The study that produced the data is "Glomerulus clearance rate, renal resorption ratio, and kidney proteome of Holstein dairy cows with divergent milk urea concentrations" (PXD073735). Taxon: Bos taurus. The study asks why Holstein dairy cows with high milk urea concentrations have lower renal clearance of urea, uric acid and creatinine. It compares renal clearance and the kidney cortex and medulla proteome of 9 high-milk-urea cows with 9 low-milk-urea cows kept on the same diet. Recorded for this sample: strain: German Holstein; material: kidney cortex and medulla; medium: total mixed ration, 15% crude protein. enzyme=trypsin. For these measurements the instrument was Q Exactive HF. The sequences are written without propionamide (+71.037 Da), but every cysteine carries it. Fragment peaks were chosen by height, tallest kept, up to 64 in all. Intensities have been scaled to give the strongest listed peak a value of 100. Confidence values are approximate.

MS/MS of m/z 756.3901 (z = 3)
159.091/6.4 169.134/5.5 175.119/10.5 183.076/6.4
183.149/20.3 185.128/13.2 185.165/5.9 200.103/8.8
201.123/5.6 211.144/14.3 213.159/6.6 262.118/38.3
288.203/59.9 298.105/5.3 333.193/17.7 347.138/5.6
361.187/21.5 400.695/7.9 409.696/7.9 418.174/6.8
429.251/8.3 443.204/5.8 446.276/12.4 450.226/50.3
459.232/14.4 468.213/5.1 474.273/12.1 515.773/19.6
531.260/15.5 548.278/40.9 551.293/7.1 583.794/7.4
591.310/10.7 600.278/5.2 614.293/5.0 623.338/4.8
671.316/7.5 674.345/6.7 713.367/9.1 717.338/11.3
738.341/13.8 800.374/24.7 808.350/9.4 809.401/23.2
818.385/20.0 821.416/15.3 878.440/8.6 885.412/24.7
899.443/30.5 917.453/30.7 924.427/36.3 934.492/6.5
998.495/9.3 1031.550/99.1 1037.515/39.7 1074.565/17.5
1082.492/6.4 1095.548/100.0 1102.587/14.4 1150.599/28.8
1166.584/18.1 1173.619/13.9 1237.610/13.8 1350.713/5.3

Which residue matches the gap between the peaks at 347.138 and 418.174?
Gap: 71.036 | Match: alanine (A) | Residue mass: 71.037

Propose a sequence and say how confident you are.
AQM(+15.99)ALWTVLAAPLFM(+15.99)STDLR [0.99]

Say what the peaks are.
1095.548: y9
1031.550: y9-64
288.203: y2
548.278: y9^2+
917.453: b8
899.443: b8-18
885.412: y7
800.374: b7-18
183.149: int. PL-28
818.385: b7
1166.584: y10
531.260: b5
821.416: y7-64
1102.587: y10-64
211.144: int. PL
1173.619: y11-64
738.341: y6
1237.610: y11
185.128: int. AL
717.338: b6
591.310: y5
175.119: y1
998.495: y8
200.103: b2
429.251: int. APLF
583.794: y10^2+
418.174: b4
674.345: y6-64
213.159: int. VL
934.492: y8-64
183.076: b2-17
159.091: immonium W
185.165: int. VL-28
443.204: y7^2+
347.138: b3
201.123: int. TV
1350.713: y12
Further peaks fit a co-eluting peptide: GGFVLLDGETFEVK, 2+, precursor 755.89. Ions: b3 262.118, b4 361.187, b5 474.273, y5 623.338, y7 809.401, y8 924.427, y9 1037.515, y10 1150.599